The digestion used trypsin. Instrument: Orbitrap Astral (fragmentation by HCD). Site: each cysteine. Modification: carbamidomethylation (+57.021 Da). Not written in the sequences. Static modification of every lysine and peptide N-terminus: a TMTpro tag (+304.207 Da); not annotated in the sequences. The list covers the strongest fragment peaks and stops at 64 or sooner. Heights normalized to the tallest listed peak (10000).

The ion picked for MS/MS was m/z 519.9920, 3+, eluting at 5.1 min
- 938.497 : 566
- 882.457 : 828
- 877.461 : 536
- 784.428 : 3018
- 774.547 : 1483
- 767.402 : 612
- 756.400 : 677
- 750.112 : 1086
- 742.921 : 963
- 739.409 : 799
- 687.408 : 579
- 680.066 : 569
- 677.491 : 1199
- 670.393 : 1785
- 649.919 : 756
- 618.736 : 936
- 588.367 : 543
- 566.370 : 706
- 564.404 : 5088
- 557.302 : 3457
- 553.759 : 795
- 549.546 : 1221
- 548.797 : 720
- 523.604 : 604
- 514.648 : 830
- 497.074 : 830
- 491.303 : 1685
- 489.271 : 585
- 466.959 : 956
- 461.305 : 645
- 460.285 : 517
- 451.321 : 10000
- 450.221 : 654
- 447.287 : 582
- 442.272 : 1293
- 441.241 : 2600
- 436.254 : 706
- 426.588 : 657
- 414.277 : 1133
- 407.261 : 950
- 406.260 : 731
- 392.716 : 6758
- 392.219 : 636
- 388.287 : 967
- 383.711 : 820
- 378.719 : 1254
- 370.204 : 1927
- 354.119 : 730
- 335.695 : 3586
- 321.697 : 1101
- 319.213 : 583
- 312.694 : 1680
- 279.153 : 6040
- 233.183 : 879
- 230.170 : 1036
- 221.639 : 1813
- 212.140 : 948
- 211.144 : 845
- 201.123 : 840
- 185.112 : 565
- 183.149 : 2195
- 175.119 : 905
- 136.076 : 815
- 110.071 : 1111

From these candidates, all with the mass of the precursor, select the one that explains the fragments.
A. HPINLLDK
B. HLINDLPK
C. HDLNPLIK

C - HDLNPLIK.

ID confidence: very strong, 99%
Fragment matches: 110.07 [imm(H)] | 183.15 [internal PL-CO] | 211.14 [internal PL] | 221.64 [b1++] | 279.15 [b2++] | 335.70 [b3++] | 383.71 [b4-H2O++] | 392.72 [b4++] | 414.28 [a1] | 441.24 [b5++] | 442.27 [b1] | 451.32 [y1] | 489.27 [b6-NH3++] | 557.30 [b2] | 564.40 [y2] | 670.39 [b3] | 677.49 [y3] | 767.40 [b4-NH3] | 774.55 [y4] | 784.43 [b4]